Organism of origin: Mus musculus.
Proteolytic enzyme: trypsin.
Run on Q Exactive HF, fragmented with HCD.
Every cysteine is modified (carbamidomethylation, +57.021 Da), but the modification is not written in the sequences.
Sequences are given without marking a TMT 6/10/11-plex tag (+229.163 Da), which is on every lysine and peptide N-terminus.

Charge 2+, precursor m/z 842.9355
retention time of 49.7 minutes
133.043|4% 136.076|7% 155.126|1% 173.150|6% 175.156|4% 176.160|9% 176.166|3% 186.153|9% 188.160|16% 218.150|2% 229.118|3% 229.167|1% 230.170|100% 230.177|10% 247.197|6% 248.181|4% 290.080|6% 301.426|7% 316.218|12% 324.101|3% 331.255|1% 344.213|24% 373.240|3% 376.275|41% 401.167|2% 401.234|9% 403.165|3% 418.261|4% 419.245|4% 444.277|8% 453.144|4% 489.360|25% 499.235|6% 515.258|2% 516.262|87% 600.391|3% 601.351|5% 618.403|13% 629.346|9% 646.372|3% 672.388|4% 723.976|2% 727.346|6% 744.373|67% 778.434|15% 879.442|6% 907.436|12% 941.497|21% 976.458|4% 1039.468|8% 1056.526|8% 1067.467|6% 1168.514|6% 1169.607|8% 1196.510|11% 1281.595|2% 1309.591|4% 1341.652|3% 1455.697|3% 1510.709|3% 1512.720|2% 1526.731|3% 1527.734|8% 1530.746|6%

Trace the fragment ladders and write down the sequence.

Precursor m/z 842.9355, charge 2+, neutral mass 1683.856 Da.

y series read C-terminus first; origin at water plus a proton (19.018):
y1 376.275: +357.257 = K(+229.16)
y2 489.360: +113.085 = L/I
y3 618.403: +129.043 = E
y4 778.434: +160.031 = C(+57.02)
y5 941.497: +163.063 = Y
y6 1056.526: +115.029 = D
y7 1169.607: +113.081 = L/I
y9 1341.652: +172.045 = a gap that fits D + G (order open)
The whole peptide (MH+) lies 343.21 above the last y ion, matching N with the terminal +229.16

b ions in order from the N-terminus, measured from a proton (1.007):
b1 344.213: +343.206 = N with the terminal +229.16
b2 401.234: +57.021 = G
b3 516.262: +115.028 = D
b4 629.346: +113.084 = L/I
b5 744.373: +115.027 = D
b6 907.436: +163.063 = Y
b7 1067.467: +160.031 = C(+57.02)
b8 1196.510: +129.043 = E
b9 1309.591: +113.081 = L/I
Difference between MH+ less water and the last b ion: 357.26 = K(+229.16)

With a calculated mass of 1683.854 Da, NGDIDYCELK is the matched peptide. Telling L from I takes more than these masses.

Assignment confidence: 99%
Annotated peaks: y1 376.275; y2 489.360; y3 618.403; y4 778.434; y5 941.497; y6 1056.526; y7 1169.607; y9 1341.652; b1 344.213; b2 401.234; b3 516.262; b4 629.346; b5 744.373; b6 907.436; b7 1067.467; b8 1196.510; b9 1309.591; y3-H2O 600.391; b3-NH3 499.235; b5-NH3 727.346; a1 316.218; a2 373.240; a4 601.351; a6 879.442; a7 1039.468; a8 1168.514; a9 1281.595; internal DI 229.118; internal CE 290.080; internal YC 324.101; internal GDID 401.167; internal CEL 403.165; internal YCE 453.144; imm(C(cam)) 133.043; imm(Y) 136.076; intact tag 230.170